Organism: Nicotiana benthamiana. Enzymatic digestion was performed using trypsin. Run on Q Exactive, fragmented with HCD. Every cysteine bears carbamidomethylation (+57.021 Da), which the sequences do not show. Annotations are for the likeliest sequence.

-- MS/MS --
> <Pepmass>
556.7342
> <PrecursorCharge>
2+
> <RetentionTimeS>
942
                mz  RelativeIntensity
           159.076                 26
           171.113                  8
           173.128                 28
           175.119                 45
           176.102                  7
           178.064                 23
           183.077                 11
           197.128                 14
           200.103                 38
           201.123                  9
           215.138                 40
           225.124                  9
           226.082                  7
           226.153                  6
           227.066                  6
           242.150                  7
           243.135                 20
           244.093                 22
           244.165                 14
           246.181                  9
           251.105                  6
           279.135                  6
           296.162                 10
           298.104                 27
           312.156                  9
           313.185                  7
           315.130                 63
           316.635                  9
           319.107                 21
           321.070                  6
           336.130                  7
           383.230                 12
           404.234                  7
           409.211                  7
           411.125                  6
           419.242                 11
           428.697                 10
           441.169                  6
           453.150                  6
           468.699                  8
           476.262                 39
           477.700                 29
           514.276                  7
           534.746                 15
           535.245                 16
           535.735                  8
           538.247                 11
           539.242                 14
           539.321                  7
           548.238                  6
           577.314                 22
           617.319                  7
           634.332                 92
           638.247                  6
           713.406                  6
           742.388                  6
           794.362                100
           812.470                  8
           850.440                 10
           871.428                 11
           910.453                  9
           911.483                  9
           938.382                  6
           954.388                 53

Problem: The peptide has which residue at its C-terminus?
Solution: R, that is, arginine.

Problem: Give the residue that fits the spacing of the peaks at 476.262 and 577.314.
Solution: The distance between the peaks is 101.052, which fits the residue mass of threonine (T), 101.048.

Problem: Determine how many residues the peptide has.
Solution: 10 residues long.

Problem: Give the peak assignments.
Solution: {"b2+": 159.08, "y1+": 175.12, "b3+": 319.11, "internal CC": 321.07, "y3+": 419.24, "y8-H2O++": 468.70, "y4+": 476.26, "y8++": 477.70, "y5+": 577.31, "y6+": 634.33, "y7+": 794.36, "y8+": 954.39}

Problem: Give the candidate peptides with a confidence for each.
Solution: {"SACCGTGPFR": "99%"}

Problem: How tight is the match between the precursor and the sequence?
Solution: Calculated m/z: 556.7342; error: 0.0 ppm.

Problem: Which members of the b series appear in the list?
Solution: b2 and b3.

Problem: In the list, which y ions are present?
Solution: y1, y3, y4, y5, y6, y7 and y8.